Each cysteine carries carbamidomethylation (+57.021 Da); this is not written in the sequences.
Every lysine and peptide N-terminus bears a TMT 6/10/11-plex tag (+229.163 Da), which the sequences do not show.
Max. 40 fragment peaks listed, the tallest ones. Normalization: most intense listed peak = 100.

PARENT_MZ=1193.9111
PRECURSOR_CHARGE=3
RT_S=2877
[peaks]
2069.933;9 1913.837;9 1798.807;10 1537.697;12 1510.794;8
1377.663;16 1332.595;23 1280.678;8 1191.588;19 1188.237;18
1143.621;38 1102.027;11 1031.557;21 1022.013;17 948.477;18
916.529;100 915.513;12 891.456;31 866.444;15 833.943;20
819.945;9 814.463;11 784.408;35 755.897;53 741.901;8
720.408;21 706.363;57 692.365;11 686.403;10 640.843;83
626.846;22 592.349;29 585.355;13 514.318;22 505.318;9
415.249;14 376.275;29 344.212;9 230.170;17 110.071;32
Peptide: NAVATGATIDHMVGVDNFCWCDPVQSEK
Chance of being right: 99%
Close rivals: n/a
Elemental formula: C148[13C]8H241N39[15N]2O49S3 | Calculated mass: 3578.6998 Da | Mass error: +3.3 ppm | Backbone bonds with an ion: 24 of 27 | Neutral mass: 3578.711 Da
Fragment annotation: 916.529 y6; 640.843 b11++; 706.363 b12++; 755.897 b13++; 1143.621 b10; 784.408 b14++; 110.071 imm(H); 891.456 b16++; 376.275 y1; 592.349 y3; 1332.595 b22++; 514.318 b3; 1031.557 y7; 720.408 y4; 833.943 b15++; 1191.588 y8; 1188.237 precursor-NH3+++; 948.477 b17++; 1022.013 b18++; 230.170 whole tag; 1377.663 y9; 415.249 b2; 585.355 b4; 1537.697 y10; 915.513 b8; 1102.027 b19++; 814.463 b7; 686.403 b5; 1798.807 y12; 505.318 y2; 2069.933 y15; 1913.837 y13; 344.212 b1; 1280.678 b11; 1510.794 b13

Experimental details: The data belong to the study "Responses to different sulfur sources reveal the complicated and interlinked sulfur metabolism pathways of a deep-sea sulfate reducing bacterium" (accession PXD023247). Sample organism: Oceanidesulfovibrio marinus. Recorded for this sample: run type: fraction series; strain: CS1; material: cells. Protein cleavage by trypsin. Data were collected with HCD fragmentation on Q Exactive Plus.